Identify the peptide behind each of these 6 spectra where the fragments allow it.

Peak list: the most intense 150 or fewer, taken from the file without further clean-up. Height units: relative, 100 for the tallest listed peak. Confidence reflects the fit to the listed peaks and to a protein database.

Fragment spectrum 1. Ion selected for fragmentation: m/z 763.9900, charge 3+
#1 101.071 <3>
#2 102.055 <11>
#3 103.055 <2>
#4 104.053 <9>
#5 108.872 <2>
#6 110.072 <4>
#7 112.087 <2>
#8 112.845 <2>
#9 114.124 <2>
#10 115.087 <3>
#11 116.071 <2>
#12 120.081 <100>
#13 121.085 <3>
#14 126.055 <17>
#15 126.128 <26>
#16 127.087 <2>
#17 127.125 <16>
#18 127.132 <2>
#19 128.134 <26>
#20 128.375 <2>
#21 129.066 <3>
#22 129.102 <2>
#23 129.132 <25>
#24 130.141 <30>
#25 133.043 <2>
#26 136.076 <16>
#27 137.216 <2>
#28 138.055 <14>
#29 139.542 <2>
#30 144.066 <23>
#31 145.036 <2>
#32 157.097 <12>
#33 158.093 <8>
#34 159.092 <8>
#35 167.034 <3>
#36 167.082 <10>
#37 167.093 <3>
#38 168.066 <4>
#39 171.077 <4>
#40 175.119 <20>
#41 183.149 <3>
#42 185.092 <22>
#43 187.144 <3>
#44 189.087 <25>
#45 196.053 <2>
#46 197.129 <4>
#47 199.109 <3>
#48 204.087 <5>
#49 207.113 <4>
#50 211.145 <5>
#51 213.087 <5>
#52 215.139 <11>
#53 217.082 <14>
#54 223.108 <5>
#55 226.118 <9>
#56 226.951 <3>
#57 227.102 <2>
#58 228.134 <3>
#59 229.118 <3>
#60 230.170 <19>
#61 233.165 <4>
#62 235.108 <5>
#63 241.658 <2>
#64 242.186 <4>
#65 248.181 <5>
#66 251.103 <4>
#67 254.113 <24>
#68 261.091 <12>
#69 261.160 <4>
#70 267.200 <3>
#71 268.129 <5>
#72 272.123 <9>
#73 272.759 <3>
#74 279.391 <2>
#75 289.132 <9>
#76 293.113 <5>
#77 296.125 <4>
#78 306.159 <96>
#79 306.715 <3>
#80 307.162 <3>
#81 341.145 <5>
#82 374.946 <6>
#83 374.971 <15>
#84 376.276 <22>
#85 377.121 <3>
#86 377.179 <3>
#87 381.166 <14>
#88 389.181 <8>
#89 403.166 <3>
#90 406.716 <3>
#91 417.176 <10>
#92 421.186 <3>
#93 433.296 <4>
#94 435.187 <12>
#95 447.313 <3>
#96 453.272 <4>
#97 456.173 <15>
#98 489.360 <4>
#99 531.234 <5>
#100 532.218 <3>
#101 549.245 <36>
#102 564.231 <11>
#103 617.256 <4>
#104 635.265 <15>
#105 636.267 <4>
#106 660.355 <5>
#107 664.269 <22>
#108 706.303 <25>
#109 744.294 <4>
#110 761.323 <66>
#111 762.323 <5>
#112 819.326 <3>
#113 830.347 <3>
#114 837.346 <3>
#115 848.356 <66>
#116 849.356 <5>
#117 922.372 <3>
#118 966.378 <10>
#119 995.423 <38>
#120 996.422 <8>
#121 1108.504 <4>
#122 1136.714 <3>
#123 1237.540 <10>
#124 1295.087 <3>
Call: DTPSSYEAAMELFSPDQDMR
Probability correct: 99%
Other candidates: none close
Modifications: none | Precursor error: -3.7 ppm | Order not shown by the fragments: D1-T2, P3-A9
Fragment annotation:
- Imm-Q, 101.071
- Imm-E, 102.055
- Imm-M, 104.053
- Imm-R-NH3, 112.087
- Imm-F, 120.081
- Imm-F 13C, 121.085
- Imm-Y, 136.076
- int(PS-CO), 157.097
- y1-NH3, 158.093
- int(PS-H2O), 167.082
- y1, 175.119
- int(PS), 185.092
- a2, 189.087
- int(TP), 199.109
- int(FS-CO), 207.113
- int(PD), 213.087
- b2, 217.082
- int(SY-CO), 223.108
- int(LF-CO), 233.165
- int(FS), 235.108
- int(SY), 251.103
- int(PSS-H2O), 254.113
- int(ME), 261.091
- int(LF), 261.160
- int(PSS), 272.123
- y2-NH3, 289.132
- int(YE), 293.113
- b3-H2O, 296.125
- y2, 306.159
- y2 13C, 307.162
- int(PDQ), 341.145
- y6^2, 381.166
- int(EAAM), 403.166
- y3, 421.186
- int(PSSY), 435.187
- int(PDQD), 456.173
- y4-H2O, 531.234
- y4-NH3, 532.218
- y4, 549.245
- int(PSSYE), 564.231
- int(PSSYEA), 635.265
- int(PSSYEA) 13C, 636.267
- y5, 664.269
- y6-NH3, 744.294
- y6, 761.323
- y6 13C, 762.323
- y7-H2O, 830.347
- y7, 848.356
- y7 13C, 849.356
- b9, 922.372
- y8, 995.423
- y8 13C, 996.422
- y9, 1108.504
- y10, 1237.540

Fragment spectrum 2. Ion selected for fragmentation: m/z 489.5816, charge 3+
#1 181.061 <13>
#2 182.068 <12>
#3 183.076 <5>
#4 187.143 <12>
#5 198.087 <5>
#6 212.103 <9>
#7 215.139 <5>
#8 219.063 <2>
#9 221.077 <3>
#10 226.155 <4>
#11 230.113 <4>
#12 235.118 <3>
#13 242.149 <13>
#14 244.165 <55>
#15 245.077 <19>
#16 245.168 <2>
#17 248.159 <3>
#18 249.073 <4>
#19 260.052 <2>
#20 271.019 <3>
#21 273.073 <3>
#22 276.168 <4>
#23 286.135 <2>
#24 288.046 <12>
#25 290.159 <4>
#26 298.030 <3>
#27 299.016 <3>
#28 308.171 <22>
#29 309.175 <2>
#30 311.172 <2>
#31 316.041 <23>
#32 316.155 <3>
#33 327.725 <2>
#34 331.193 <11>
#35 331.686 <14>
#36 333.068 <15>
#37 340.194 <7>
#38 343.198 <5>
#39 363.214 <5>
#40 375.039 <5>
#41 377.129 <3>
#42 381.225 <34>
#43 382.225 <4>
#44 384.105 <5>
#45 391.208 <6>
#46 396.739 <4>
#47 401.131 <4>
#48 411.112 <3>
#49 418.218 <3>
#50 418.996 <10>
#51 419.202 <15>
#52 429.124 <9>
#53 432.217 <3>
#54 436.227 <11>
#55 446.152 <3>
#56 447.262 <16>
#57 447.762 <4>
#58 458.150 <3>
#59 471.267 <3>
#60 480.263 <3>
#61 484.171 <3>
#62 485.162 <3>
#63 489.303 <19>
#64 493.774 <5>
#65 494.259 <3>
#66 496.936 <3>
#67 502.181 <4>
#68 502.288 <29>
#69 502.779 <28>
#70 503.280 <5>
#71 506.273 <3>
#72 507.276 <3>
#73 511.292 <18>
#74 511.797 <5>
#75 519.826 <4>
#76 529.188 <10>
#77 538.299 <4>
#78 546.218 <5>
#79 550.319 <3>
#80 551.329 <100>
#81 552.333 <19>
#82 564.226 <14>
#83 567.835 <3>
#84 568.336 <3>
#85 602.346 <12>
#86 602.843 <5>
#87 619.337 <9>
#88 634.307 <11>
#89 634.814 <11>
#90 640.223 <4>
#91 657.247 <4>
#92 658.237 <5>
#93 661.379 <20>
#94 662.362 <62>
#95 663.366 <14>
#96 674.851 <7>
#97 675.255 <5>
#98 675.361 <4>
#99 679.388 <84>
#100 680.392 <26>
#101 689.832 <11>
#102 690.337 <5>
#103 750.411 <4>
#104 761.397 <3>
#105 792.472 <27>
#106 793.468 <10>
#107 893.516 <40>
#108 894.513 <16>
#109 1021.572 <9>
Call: (carb)-Q(deam)C(cam)LQTLQGIHPK
Probability correct: 65%
Other candidates: (carb)-QC(cam)LQTLQGIHPK at M+1, 25%
Either deamidation, or the instrument picked a heavier isotope.
Fragment annotation (top candidate):
- int(TL-CO), 187.143
- int(QT-H2O), 212.103
- int(TL), 215.139
- y2-H2O, 226.155
- int(QT), 230.113
- int(HP), 235.118
- int(LQ), 242.149
- y2, 244.165
- y2 13C, 245.168
- y5^2, 276.168
- int(GIH), 308.171
- int(GIH) 13C, 309.175
- y6-NH3^2, 331.686
- y6^2, 340.194
- int(LQT), 343.198
- y3-H2O, 363.214
- y3, 381.225
- y3 13C, 382.225
- y7^2, 396.739
- int(QGIH), 436.227
- y8^2, 447.262
- y8^2 13C, 447.762
- y9-H2O^2, 502.288
- y9-NH3^2, 502.779
- y9-NH3^2 13C, 503.280
- y9^2, 511.292
- y9^2 13C, 511.797
- y5, 551.329
- y5 13C, 552.333
- y10^2, 567.835
- y10^2 13C, 568.336
- y6-NH3, 662.362
- y6-NH3 13C, 663.366
- y6, 679.388
- y6 13C, 680.392
- y7, 792.472
- y8, 893.516
- y8 13C, 894.513
- y9, 1021.572

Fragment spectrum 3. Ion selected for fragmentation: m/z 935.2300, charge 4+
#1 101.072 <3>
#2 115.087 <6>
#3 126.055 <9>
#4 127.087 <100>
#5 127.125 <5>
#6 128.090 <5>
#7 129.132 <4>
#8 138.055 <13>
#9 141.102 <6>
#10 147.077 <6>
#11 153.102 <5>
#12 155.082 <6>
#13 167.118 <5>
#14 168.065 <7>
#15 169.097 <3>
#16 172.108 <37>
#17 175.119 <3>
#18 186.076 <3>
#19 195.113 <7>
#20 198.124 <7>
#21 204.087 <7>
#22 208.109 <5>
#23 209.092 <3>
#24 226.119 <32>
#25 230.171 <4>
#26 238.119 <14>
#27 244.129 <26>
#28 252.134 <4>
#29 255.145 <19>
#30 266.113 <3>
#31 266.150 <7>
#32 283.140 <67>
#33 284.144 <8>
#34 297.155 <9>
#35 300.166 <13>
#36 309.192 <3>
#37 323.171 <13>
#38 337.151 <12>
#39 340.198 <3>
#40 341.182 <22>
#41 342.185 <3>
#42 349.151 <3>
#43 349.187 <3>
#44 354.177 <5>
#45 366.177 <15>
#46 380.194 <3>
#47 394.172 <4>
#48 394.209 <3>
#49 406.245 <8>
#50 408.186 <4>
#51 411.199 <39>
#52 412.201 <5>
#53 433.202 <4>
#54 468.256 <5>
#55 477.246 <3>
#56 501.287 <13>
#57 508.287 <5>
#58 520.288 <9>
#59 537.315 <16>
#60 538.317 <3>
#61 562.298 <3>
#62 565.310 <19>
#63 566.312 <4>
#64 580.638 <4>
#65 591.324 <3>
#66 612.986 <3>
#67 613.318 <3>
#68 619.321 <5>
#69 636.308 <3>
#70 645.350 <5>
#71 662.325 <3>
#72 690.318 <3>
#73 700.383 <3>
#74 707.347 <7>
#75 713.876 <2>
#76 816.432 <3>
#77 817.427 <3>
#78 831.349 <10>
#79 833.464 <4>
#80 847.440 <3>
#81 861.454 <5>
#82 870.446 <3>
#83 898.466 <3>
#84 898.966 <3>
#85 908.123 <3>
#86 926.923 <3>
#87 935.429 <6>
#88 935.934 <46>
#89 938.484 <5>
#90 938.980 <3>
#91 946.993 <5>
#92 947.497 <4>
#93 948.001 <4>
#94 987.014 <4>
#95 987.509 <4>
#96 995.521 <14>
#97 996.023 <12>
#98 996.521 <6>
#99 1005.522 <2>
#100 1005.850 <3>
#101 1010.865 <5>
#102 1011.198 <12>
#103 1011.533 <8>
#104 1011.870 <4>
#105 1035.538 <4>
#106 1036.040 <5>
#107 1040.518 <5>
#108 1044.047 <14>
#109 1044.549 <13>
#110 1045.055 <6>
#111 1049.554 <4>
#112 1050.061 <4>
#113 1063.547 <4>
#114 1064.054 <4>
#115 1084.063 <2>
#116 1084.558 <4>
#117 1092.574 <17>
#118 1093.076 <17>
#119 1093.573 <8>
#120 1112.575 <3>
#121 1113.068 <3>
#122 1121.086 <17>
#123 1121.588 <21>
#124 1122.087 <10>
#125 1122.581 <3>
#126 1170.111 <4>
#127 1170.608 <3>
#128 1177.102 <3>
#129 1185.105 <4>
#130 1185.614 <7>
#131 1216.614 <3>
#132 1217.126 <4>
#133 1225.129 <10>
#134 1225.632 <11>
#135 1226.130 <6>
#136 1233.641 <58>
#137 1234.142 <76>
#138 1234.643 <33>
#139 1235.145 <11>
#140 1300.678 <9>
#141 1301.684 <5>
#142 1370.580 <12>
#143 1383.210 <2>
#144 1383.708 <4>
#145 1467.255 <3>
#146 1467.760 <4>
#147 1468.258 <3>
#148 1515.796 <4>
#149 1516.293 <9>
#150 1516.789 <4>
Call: GN(deam)PQQPQAPPAGKPQGPPPPPQGGRPPRPAQGQQPPQ
Probability correct: 25%
Other candidates: GNPQQPQ(deam)APPAGKPQGPPPPPQGGRPPRPAQGQQPPQ, 15%; GNPQ(deam)QPQAPPAGKPQGPPPPPQGGRPPRPAQGQQPPQ, 15%; GNPQQ(deam)PQAPPAGKPQGPPPPPQGGRPPRPAQGQQPPQ, 15%
The fragments leave the site open.
Fragment annotation (top candidate):
- Imm-Q, 101.072
- y1, 147.077
- y2-H2O, 226.119
- y2, 244.129
- int(GPP), 252.134
- int(APP), 266.150
- int(PQG), 283.140
- int(PQG) 13C, 284.144
- int(PQA), 297.155
- y3-H2O, 323.171
- y3, 341.182
- y3 13C, 342.185
- int(GPPP), 349.187
- int(PQQ), 354.177
- int(PQGP), 380.194
- int(PQAP), 394.209
- int(GQQP), 411.199
- int(GQQP) 13C, 412.201
- int(PQGPP), 477.246
- int(PQAPPA), 562.298
- y17^2, 898.466
- y17^2 13C, 898.966
- y18-NH3^2, 938.484
- y18-NH3^2 13C, 938.980
- y18^2, 946.993
- y18^2 13C, 947.497
- y18^2 13C2, 948.001
- y19-NH3^2, 987.014
- y19-NH3^2 13C, 987.509
- y19^2, 995.521
- y19^2 13C, 996.023
- y19^2 13C2, 996.521
- y20-NH3^2, 1035.538
- y20-NH3^2 13C, 1036.040
- y20^2, 1044.047
- y20^2 13C, 1044.549
- y20^2 13C2, 1045.055
- y21-NH3^2, 1084.063
- y21-NH3^2 13C, 1084.558
- y21^2, 1092.574
- y21^2 13C, 1093.076
- y21^2 13C2, 1093.573
- y22-NH3^2, 1112.575
- y22-NH3^2 13C, 1113.068
- y22^2, 1121.086
- y22^2 13C, 1121.588
- y22^2 13C2, 1122.087
- y22^2 13C3, 1122.581
- y23^2, 1185.105
- y23^2 13C, 1185.614
- y24-NH3^2, 1225.129
- y24-NH3^2 13C, 1225.632
- y24-NH3^2 13C2, 1226.130
- y24^2, 1233.641
- y24^2 13C, 1234.142
- y24^2 13C2, 1234.643
- y24^2 13C3, 1235.145
- y12, 1300.678
- y12 13C, 1301.684

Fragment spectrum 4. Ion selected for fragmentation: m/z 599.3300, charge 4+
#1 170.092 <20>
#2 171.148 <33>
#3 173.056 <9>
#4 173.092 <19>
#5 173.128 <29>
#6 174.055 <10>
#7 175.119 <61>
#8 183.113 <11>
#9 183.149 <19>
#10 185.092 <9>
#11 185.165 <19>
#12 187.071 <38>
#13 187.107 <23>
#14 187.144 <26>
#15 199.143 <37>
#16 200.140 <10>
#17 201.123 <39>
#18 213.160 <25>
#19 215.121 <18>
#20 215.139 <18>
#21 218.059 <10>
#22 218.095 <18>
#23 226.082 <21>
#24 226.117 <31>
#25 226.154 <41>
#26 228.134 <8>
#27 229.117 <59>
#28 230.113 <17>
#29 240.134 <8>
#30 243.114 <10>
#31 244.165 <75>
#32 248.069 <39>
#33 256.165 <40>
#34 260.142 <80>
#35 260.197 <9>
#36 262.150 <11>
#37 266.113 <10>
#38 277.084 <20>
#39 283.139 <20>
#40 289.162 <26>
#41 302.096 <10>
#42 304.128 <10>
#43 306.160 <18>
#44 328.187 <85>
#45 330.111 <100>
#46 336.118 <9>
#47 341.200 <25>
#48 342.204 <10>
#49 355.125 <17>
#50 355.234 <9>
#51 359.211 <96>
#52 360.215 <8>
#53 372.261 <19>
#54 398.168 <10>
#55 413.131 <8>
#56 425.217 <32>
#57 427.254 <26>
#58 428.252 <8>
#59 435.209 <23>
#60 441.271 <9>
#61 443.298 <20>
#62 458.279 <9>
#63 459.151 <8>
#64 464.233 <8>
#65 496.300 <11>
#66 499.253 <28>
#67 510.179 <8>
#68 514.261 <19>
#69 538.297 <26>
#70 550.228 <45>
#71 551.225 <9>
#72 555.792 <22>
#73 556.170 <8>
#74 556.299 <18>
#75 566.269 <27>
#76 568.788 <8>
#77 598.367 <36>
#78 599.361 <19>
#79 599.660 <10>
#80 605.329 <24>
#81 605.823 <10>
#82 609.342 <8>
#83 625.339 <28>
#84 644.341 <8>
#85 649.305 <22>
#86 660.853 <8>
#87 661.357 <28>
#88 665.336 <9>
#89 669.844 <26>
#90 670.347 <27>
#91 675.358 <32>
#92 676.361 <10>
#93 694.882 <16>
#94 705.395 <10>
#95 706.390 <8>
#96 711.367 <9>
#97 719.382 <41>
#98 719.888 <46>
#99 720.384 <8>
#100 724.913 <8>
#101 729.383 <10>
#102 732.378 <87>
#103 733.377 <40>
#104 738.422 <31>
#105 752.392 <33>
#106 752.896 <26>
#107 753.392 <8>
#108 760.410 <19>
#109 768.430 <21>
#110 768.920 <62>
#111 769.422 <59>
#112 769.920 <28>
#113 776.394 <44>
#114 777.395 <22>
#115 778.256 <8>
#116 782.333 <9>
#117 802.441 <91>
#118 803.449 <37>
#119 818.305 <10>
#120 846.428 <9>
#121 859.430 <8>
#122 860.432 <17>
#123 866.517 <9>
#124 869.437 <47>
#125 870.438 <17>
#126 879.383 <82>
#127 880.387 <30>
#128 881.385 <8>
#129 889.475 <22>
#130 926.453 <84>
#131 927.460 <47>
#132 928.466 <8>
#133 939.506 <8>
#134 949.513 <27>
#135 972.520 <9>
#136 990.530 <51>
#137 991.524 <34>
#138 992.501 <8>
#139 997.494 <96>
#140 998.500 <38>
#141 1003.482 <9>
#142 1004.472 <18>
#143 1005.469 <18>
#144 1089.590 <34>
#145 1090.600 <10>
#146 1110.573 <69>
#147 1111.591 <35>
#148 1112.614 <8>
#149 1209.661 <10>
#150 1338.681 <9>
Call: (ac)-MPSLKMKVVEVLAGHGHLYSR
Probability correct: 90%
Other candidates: none close
Modifications: acetylation on the N-terminus | Precursor error: +8.2 ppm | Order not shown by the fragments: P2-K7
Fragment annotation:
- b1, 174.055
- y1, 175.119
- a2, 243.114
- y2, 262.150
- int(VVE), 328.187
- int(EVL), 342.204
- int(MKV), 359.211
- int(MKV) 13C, 360.215
- y3, 425.217
- int(VVEV), 427.254
- int(VEVL), 441.271
- int(MKVV), 458.279
- y9^2, 499.253
- y4, 538.297
- y10^2, 555.792
- y11^2, 605.329
- y12-H2O^2, 660.853
- y12^2, 669.844
- y12^2 13C, 670.347
- y5, 675.358
- y5 13C, 676.361
- y13^2, 719.382
- y13^2 13C, 719.888
- y13^2 13C2, 720.384
- y6, 732.378
- y6 13C, 733.377
- y14-NH3^2, 760.410
- y14^2, 768.920
- y14^2 13C, 769.422
- y14^2 13C2, 769.920
- y7, 869.437
- y7 13C, 870.438
- y16-H2O^2, 889.475
- y8, 926.453
- y8 13C, 927.460
- y8 13C2, 928.466
- b8-H2O, 939.506
- y9, 997.494
- y9 13C, 998.500
- y10, 1110.573
- y11, 1209.661
- y12, 1338.681

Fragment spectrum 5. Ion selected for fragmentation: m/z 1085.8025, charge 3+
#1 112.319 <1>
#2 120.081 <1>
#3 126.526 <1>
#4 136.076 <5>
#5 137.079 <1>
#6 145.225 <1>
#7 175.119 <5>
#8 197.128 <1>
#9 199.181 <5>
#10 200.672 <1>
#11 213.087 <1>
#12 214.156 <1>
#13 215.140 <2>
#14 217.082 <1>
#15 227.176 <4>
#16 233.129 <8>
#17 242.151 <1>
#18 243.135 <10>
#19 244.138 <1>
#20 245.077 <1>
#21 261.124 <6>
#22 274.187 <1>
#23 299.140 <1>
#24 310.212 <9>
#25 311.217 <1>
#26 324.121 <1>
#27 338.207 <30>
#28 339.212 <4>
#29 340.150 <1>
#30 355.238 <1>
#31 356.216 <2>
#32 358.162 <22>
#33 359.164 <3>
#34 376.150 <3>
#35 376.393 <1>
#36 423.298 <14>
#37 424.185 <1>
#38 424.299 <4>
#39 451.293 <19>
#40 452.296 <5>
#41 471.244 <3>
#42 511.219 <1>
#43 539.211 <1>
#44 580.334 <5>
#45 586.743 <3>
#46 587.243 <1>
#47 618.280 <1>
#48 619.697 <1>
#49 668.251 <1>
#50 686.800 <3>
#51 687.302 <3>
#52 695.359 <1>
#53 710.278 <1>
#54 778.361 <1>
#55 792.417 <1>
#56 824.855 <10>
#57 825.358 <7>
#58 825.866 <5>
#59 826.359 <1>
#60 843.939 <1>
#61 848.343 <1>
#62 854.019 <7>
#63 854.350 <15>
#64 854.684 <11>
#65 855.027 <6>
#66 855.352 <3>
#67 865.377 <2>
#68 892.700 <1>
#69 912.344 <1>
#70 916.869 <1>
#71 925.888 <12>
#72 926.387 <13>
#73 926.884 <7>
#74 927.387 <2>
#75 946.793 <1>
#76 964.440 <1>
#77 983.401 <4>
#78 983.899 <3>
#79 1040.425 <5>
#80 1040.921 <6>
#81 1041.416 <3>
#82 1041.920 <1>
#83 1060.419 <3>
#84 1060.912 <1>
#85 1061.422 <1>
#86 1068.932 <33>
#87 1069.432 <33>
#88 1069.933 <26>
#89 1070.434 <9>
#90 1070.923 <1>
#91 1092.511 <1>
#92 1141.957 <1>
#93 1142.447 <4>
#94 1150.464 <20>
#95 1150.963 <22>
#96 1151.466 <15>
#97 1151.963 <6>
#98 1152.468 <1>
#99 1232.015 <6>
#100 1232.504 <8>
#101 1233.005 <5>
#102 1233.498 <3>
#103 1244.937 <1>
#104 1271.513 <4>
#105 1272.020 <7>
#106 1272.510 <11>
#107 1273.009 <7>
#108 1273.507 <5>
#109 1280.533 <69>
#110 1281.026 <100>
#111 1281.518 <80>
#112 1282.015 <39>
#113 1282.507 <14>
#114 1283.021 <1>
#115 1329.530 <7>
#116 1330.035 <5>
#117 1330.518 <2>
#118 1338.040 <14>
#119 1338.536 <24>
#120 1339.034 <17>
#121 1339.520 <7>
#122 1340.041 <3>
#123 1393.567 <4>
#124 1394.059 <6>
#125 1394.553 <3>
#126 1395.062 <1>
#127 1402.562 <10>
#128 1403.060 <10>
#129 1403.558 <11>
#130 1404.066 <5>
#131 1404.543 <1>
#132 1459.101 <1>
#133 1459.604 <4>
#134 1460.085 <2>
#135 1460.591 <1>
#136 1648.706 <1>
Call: (pyro)-QLIIEDPYYGNDSDFETVYQQC(cam)VRC(cam)C(cam)
Probability correct: 60%
Other candidates: none close
Fragment annotation:
- Imm-F, 120.081
- Imm-Y, 136.076
- Imm-Y 13C, 137.079
- a2, 197.128
- a3, 310.212
- a3 13C, 311.217
- b3, 338.207
- b3 13C, 339.212
- int(IED-H2O), 340.150
- int(IIE), 356.216
- int(IED), 358.162
- int(IED) 13C, 359.164
- int(DPY), 376.150
- a4, 423.298
- int(PYY), 424.185
- a4 13C, 424.299
- b4, 451.293
- b4 13C, 452.296
- int(IIED), 471.244
- b5, 580.334
- y10^2, 687.302
- b6, 695.359
- int(PYYGND), 710.278
- b7, 792.417
- y17-H2O^2, 1060.419
- y17-H2O^2 13C, 1060.912
- y17-H2O^2 13C2, 1061.422
- y18-H2O^2, 1141.957
- y18-NH3^2, 1142.447
- y20-H2O^2, 1272.020
- y20-H2O^2 13C, 1272.510
- y20-H2O^2 13C2, 1273.009
- y20-H2O^2 13C3, 1273.507
- y21-H2O^2, 1329.530
- y21-H2O^2 13C, 1330.035
- y23^2, 1459.604

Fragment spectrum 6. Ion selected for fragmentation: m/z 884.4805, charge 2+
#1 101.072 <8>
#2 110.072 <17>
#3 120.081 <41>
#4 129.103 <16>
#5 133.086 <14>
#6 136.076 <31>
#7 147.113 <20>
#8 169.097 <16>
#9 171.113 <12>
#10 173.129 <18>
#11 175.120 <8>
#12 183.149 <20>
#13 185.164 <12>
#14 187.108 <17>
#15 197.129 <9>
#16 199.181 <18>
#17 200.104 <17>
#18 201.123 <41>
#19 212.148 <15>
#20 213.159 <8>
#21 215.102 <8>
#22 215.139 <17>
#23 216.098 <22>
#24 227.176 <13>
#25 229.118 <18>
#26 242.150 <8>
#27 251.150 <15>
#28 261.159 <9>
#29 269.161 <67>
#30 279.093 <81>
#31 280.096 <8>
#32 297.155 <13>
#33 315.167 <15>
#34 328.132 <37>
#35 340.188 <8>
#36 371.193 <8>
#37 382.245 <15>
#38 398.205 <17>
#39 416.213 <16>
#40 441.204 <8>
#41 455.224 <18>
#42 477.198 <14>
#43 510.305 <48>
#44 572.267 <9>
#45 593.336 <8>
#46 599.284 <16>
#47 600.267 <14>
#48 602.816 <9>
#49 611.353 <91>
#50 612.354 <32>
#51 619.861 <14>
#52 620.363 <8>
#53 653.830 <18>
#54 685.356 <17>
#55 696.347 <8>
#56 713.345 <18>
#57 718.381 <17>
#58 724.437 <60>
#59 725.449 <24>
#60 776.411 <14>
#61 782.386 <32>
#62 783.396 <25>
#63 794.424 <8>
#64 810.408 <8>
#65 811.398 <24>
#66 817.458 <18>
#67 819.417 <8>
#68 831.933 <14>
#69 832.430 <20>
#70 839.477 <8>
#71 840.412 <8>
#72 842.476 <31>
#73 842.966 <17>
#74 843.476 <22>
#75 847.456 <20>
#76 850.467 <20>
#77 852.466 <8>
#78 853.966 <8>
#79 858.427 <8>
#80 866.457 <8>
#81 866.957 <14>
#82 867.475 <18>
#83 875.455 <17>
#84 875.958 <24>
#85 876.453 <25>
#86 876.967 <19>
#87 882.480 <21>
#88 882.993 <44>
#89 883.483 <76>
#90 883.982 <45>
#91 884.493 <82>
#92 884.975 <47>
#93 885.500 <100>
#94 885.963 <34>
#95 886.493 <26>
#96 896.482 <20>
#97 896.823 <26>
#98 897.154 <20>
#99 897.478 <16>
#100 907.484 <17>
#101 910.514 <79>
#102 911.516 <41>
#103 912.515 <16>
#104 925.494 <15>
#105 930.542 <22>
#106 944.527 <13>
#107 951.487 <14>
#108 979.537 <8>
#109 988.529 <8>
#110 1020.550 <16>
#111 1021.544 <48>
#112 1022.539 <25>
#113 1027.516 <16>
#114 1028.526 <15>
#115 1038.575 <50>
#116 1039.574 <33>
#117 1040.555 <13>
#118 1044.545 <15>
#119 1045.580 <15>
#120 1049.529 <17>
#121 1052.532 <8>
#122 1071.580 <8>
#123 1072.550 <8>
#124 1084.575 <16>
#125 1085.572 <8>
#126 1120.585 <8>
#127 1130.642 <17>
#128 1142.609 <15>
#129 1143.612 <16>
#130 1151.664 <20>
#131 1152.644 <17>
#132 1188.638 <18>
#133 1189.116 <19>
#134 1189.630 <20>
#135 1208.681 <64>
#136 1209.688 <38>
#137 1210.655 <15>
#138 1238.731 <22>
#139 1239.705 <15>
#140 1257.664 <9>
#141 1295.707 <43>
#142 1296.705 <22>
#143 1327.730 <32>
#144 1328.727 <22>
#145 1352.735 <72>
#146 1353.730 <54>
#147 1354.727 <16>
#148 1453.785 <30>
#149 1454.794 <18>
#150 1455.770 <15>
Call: LSNTGSGLQWLTGALHL
Probability correct: 90%
Other candidates: none close
Modifications: none | Precursor error: +8.4 ppm | Order not shown by the fragments: L1-S2, G13-A14, H16-L17
Fragment annotation:
- Imm-Q, 101.072
- Imm-H, 110.072
- int(GL), 171.113
- a2, 173.129
- int(LT-H2O), 197.129
- b2, 201.123
- int(LT), 215.139
- int(NT), 216.098
- int(LQ), 242.150
- y2-H2O, 251.150
- y2, 269.161
- b3-H2O, 297.155
- b3, 315.167
- y3, 382.245
- b4-H2O, 398.205
- b4, 416.213
- b5-H2O, 455.224
- y5, 510.305
- y6-H2O, 593.336
- b7-H2O, 599.284
- b7-NH3, 600.267
- y6, 611.353
- y6 13C, 612.354
- b8-NH3, 713.345
- y7, 724.437
- b16-NH3^2, 810.408
- y16-NH3^2, 819.417
- b9, 858.427
- prec-NH3^2, 875.958
- prec-NH3^2 13C, 876.453
- y8, 910.514
- y8 13C, 911.516
- y8 13C2, 912.515
- y9-NH3, 1021.544
- y9-NH3 13C, 1022.539
- y9, 1038.575
- y9 13C, 1039.574
- y10, 1151.664
- y11, 1208.681
- y11 13C, 1209.688
- y12, 1295.707
- y12 13C, 1296.705
- y13, 1352.735
- y13 13C, 1353.730
- y13 13C2, 1354.727
- y14, 1453.785
- y14 13C, 1454.794

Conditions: Biological source: Homo sapiens. The experiment used HCD for fragmentation.